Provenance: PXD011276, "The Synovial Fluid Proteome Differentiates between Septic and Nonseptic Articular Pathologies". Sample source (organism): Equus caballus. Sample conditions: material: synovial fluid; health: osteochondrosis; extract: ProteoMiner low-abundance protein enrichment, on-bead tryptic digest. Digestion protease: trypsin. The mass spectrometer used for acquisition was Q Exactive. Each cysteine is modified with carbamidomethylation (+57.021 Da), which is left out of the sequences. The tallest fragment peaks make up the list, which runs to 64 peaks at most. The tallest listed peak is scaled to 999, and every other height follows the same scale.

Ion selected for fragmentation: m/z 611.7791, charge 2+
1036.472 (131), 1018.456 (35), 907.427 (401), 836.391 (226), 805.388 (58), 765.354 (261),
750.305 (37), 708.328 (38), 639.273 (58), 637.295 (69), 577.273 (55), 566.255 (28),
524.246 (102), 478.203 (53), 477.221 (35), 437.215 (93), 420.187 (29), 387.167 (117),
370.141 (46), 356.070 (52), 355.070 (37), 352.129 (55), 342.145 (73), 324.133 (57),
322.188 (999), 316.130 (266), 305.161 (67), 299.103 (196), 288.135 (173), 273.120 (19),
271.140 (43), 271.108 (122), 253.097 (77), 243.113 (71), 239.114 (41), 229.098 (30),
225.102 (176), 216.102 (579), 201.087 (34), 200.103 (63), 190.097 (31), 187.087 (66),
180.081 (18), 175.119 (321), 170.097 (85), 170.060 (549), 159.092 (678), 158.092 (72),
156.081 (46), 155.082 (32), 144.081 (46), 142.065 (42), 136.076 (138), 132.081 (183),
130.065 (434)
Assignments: y1 (175.12), y2 (322.19), y3 (437.22), y4 (566.26), y5 (637.30), y6 (708.33), y7 (765.35), y8 (836.39), y9 (907.43), y10 (1036.47), b2 (316.13), b3 (387.17), y1-NH3 (158.09), y2-NH3 (305.16), y3-NH3 (420.19), y10-H2O (1018.46), a2 (288.14), AAG internal (200.10), EA internal (201.09), AAGA internal (271.14), immonium W (159.09)
Leading candidate: WEAAGAAEDFR
Assignment confidence: 0.99
Formula: C54H75N15O18
Theoretical neutral mass: 1221.5415 Da
Mass error: +1.8 ppm
Protein match: MHC class I antigen (Eqca-16, Q95480)
Position in protein: 171-181
Residues the ladder does not order: none